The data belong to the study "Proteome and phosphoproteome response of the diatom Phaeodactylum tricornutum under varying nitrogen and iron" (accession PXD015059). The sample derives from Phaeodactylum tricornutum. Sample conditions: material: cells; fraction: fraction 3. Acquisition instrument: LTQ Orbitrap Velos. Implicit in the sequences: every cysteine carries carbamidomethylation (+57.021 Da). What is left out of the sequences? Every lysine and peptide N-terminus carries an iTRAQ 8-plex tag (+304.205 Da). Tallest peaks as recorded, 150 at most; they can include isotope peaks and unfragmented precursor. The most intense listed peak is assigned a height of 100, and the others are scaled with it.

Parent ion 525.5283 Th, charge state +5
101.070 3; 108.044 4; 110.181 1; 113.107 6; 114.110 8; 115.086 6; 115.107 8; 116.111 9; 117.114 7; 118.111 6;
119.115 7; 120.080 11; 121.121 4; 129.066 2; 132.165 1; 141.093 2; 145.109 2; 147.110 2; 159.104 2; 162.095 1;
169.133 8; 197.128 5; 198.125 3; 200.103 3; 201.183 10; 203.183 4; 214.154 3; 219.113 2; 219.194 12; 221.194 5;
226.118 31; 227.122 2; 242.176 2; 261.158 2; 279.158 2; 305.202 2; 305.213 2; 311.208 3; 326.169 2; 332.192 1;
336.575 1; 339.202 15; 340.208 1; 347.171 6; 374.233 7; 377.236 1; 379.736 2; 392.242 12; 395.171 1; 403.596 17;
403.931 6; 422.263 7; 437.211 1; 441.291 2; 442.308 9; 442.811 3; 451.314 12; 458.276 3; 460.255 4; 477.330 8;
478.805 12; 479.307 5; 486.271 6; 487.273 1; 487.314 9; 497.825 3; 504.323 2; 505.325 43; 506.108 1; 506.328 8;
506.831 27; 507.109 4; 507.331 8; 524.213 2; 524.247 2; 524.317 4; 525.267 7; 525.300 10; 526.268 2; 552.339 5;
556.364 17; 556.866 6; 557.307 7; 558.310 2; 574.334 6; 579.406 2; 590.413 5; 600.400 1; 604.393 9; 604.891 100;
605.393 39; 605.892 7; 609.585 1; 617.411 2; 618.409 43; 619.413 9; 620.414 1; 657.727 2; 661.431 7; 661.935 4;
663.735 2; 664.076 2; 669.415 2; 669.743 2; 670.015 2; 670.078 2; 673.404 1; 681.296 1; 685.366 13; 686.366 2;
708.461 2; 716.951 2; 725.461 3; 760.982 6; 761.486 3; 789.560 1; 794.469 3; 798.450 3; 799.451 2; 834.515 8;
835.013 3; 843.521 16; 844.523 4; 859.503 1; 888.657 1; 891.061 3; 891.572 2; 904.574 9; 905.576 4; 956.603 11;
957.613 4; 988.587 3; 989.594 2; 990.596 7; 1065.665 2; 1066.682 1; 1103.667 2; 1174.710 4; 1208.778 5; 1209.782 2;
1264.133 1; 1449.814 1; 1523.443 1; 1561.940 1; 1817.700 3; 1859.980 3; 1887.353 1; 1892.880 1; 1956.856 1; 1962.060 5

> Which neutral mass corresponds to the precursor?
By the relation M = (m/z − 1.00728) × 5, M is 2622.605 Da.

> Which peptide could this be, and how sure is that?
SLLPQIFAQLPVEKK (high)

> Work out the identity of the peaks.
604.891: y5++ | 505.325: b2 | 618.409: b3 | 605.393: y5++ isotope | 226.118: int(PQ) | 506.831: y3++ | 556.364: y4++ | 403.596: y5+++ | 843.521: b5 | 339.202: int(LPQ) | 685.366: int(PQIFAQ) | 392.242: b1 | 451.314: y1 | 956.603: b6 | 116.111: reporter ion | 487.314: b2-H2O | 619.413: b3 isotope | 442.308: y2++ | 115.107: reporter ion | 507.331: y3++ isotope | 834.515: y9++ | 114.110: reporter ion | 506.328: b2 isotope | 169.133: int(PV-CO) | 477.330: a2 | 605.892: y5++ 2nd isotope | 557.307: int(PQIFA) | 117.114: reporter ion | 661.431: y6++ | 119.115: reporter ion | 347.171: int(FAQ) | 118.111: reporter ion | 403.931: y5+++ isotope | 760.982: y8++ | 113.107: reporter ion | 556.866: y4++ isotope | 486.271: int(PQIF) | 1208.778: y5 | 590.413: a3 | 197.128: int(PV) | 121.121: reporter ion | 460.255: int(QIFA) | 661.935: y6++ isotope | 844.523: b5 isotope | 1174.710: b8 | 957.613: b6 isotope | 725.461: y7++ | 101.070: imm(Q) | 200.103: int(AQ) | 761.486: y8++ isotope | 497.825: y3-H2O++ | 198.125: int(PQ-CO) | 442.811: y2++ isotope | 891.061: y10++ | 835.013: y9++ isotope | 305.213: whole tag | 261.158: int(IF) | 670.078: y12+++ 2nd isotope | 669.415: y12+++ | 219.113: int(FA) | 441.291: y6+++ | 669.743: y12+++ isotope | 1209.782: y5 isotope | 227.122: int(PQ) isotope | 891.572: y10++ isotope | 686.366: int(PQIFAQ) isotope | 558.310: int(PQIFA) isotope | 326.169: int(PVE) | 716.951: y7-NH3++ | 1103.667: b7 | 600.400: b3-H2O | 487.273: int(PQIF) isotope | 340.208: int(LPQ) isotope | 332.192: int(IFA) | 620.414: b3 2nd isotope

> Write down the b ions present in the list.
b1, b2, b3, b5, b6, b7 and b8.

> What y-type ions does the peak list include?
y1, y2, y3, y4, y5, y6, y7, y8, y9, y10 and y12.

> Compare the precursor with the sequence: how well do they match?
m/z (calc) = 525.5321; error = -7.2 ppm.

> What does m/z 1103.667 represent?
m/z 1103.667 = b7; the first 7 residues (SLLPQIF), charge 1+.